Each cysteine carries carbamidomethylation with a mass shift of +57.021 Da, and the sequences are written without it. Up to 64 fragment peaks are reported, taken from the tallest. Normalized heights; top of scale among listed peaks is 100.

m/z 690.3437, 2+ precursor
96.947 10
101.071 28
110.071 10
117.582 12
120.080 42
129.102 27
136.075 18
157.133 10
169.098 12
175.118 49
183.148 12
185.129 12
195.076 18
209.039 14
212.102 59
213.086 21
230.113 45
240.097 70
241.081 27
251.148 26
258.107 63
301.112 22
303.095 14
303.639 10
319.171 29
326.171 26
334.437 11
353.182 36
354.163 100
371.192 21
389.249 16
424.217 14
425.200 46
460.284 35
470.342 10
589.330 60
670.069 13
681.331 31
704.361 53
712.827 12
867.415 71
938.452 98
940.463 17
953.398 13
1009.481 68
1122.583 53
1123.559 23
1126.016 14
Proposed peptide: QELAAYDEALTR
Est. probability: 99%
Modified residues: none; Formula: C59H94N16O22; Monoisotopic mass: 1378.6729 Da; Intensity explained: 68%; Bonds covered: 9 of 11; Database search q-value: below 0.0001; Neutral mass: 1378.673 Da; Residues whose order the peaks leave open: Q1-E2, L10-T11
Identified fragments:
mz,ion
175.118,y1
389.249,y3
460.284,y4
589.330,y5
704.361,y6
867.415,y7
938.452,y8
1009.481,y9
1122.583,y10
258.107,b2
371.192,b3
240.097,b2-H2O
241.081,b2-NH3
353.182,b3-H2O
354.163,b3-NH3
424.217,b4-H2O
425.200,b4-NH3
101.071,a1
230.113,a2
681.331,precursor-H2O++
157.133,internal-LA-CO
185.129,internal-LA
136.075,imm. Y

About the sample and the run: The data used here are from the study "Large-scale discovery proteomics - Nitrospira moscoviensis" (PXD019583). The sample was obtained from Nitrospira moscoviensis. Sample details: run type: fraction series; strain: M-1; genome: NZ_CP011801.1; material: cells; medium: NOB mineral salts medium with nitrite; setting: membrane bioreactor, steady state; extract: soluble protein fraction, high pH reversed-phase fractionated; fraction: high pH fraction 8. Proteolytic enzyme: trypsin. Data acquired on Q Exactive.